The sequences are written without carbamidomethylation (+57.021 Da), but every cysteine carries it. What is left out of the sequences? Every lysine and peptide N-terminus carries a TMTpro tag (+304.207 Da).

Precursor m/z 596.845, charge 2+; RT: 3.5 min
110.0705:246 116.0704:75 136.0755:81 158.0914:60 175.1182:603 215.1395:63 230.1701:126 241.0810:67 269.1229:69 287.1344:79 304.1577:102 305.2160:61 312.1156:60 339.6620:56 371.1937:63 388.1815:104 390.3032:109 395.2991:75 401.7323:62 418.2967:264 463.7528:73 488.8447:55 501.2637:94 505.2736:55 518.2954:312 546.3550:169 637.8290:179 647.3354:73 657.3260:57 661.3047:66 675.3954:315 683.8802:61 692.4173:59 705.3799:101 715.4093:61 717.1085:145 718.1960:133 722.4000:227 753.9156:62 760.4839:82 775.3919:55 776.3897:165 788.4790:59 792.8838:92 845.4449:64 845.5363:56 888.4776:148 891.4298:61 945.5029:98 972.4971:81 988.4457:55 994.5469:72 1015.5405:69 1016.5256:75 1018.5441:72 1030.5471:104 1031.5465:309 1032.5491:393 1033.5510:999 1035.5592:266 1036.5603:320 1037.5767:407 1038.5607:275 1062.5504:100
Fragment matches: y1-NH3 (158.0914) | y1 (175.1182) | y2-NH3 (287.1344) | y2 (304.1577) | int(QEI) (371.1937) | y3-NH3 (388.1815) | a1 (390.3032) | b1 (418.2967) | y4-NH3 (501.2637) | y4 (518.2954) | b2 (546.3550) | y5 (647.3354) | b3 (675.3954) | a4 (760.4839) | y6 (775.3919) | b4 (788.4790)
Best hit: IQEITER
Confidence: 90%
Competing matches: IQELTER, 5%
Mods: only the fixed ones | Chemical formula: C45[13C]7H90N12[15N]2O17 | Monoisotopic mass: 1191.6784 Da | Precursor neutral mass: 1191.675 Da | Order taken from the database: none

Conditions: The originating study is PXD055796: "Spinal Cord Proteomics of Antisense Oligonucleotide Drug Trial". Sample origin: Homo sapiens. Conditions of this sample: run type: fraction series; material: spinal cord tissue; extract: high-pH reversed-phase peptide fraction; fraction: 55. The enzyme used for digestion was trypsin. The mass spectrometer used was Orbitrap Astral, with HCD as the fragmentation method.